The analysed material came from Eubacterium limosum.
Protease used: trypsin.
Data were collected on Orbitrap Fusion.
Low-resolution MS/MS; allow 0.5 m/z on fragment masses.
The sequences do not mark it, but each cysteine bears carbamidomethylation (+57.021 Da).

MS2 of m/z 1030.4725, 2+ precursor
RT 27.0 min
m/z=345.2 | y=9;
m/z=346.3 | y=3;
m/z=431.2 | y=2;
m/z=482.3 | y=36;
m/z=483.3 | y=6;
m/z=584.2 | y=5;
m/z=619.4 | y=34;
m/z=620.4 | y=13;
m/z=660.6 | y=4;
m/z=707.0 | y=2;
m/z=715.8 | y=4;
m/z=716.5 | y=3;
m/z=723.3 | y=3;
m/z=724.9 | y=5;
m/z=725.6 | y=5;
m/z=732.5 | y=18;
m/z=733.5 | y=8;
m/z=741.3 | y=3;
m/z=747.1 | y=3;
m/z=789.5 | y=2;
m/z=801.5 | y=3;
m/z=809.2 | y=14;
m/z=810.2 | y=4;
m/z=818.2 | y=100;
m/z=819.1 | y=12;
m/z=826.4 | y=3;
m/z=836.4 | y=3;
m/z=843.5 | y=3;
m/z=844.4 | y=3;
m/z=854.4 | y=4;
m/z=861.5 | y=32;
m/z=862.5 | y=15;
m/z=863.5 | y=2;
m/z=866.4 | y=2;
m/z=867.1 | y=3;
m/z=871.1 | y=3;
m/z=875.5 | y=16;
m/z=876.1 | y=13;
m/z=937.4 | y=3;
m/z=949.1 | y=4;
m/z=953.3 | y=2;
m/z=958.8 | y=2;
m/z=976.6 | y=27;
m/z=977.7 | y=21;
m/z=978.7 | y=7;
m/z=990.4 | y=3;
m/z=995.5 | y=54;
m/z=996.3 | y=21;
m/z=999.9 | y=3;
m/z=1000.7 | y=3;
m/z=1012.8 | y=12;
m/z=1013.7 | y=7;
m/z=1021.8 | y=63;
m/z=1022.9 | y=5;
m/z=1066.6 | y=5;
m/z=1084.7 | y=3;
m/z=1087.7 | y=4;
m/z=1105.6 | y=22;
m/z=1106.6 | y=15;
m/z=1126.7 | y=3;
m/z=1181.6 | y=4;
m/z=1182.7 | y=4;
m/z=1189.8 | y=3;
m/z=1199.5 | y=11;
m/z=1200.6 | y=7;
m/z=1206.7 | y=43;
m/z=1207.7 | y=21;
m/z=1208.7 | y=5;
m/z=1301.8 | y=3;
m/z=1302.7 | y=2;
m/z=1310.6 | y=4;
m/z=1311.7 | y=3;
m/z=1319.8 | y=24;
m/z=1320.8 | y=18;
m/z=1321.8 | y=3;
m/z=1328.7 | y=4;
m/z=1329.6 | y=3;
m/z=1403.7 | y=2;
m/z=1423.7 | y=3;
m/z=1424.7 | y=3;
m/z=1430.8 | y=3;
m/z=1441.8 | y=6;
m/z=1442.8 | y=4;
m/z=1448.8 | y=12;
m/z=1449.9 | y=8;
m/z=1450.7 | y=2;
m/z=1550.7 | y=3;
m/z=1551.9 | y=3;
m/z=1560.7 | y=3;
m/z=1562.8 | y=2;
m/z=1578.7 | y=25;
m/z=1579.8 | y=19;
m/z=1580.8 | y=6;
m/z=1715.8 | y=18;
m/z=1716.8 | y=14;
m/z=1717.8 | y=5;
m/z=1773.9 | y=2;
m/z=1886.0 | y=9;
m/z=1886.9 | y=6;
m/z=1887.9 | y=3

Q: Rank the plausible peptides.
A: YFDGEELTEDEIHHGIR
Est. probability: 99%
Close rivals: none close

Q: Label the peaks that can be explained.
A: 345.2 -> y3; 482.3 -> y4; 584.2 -> a5; 619.4 -> y5; 620.4 -> y5 13C; 723.3 -> b6-H2O; 724.9 -> y12 2+; 732.5 -> y6; 733.5 -> y6 13C; 741.3 -> b6; 789.5 -> y13 2+; 809.2 -> y14-H2O 2+; 818.2 -> y14 2+; 826.4 -> a7; 836.4 -> b7-H2O; 843.5 -> y7-H2O; 854.4 -> b7; 861.5 -> y7; 862.5 -> y7 13C; 875.5 -> y15 2+; 937.4 -> b8-H2O; 949.1 -> y16 2+; 976.6 -> y8; 977.7 -> y8 13C; 1021.8 -> precursor-H2O 2+; 1066.6 -> b9-H2O; 1105.6 -> y9; 1106.6 -> y9 13C; 1181.6 -> b10-H2O; 1199.5 -> b10; 1200.6 -> b10 13C; 1206.7 -> y10; 1207.7 -> y10 13C; 1301.8 -> y11-H2O; 1310.6 -> b11-H2O; 1311.7 -> b11-H2O 13C; 1319.8 -> y11; 1320.8 -> y11 13C; 1328.7 -> b11; 1329.6 -> b11 13C; 1423.7 -> b12-H2O; 1430.8 -> y12-H2O; 1441.8 -> b12; 1442.8 -> b12 13C; 1448.8 -> y12; 1449.9 -> y12 13C; 1550.7 -> a13; 1578.7 -> b13; 1579.8 -> b13 13C; 1715.8 -> b14; 1716.8 -> b14 13C; 1886.0 -> b16; 1886.9 -> b16 13C

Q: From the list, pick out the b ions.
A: b6, b7, b10, b11, b12, b13, b14 and b16.